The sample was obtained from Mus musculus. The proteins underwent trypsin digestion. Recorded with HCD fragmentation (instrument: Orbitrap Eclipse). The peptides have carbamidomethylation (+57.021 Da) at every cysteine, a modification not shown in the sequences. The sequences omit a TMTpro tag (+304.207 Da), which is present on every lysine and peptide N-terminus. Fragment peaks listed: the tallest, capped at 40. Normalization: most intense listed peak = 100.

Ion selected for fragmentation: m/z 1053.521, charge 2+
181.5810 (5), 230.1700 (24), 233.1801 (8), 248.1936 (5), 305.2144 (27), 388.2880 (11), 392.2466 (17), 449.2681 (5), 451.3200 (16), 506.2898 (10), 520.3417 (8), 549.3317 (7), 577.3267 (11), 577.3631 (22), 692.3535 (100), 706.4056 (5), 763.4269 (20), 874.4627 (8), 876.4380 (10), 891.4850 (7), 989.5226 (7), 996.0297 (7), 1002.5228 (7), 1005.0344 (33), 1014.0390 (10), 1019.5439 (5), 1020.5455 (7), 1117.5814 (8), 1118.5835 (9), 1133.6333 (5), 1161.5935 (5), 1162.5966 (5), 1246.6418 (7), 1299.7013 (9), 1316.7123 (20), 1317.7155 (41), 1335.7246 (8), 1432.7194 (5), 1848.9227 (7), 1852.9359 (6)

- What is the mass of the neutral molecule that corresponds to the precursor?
  Subtract 1.00728 from the m/z and multiply the result by 2: 2105.027 Da.

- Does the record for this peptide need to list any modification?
  Yes. Reportable: phosphorylation on S14.

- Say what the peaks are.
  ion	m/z
y(1) +K	451.3200
b(1) +S	392.2466
b(2) +G	449.2681
b(3) +G	506.2898
b(4) +A	577.3267
b(5) +D	692.3535
b(7) +PS	876.4380
b(8) +L	989.5226
b(9) +Q	1117.5814
y(2)-H3PO4	520.3417
y(3)-H3PO4	577.3631
y(4)-H3PO4	706.4056
y(5)-H3PO4	763.4269
y(6)-H3PO4	891.4850
y(7)-H3PO4	1019.5439
y(10)-H3PO4	1316.7123
a(4)	549.3317
whole tag	305.2144
b(9) iso1	1118.5835

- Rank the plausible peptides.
  SGGADPSLQQGEGS[Phospho]K
Match confidence: 99%

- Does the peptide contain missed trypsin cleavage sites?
  The peptide contains none.

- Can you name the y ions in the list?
  y1.

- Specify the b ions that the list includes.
  b1, b2, b3, b4, b5, b7, b8 and b9.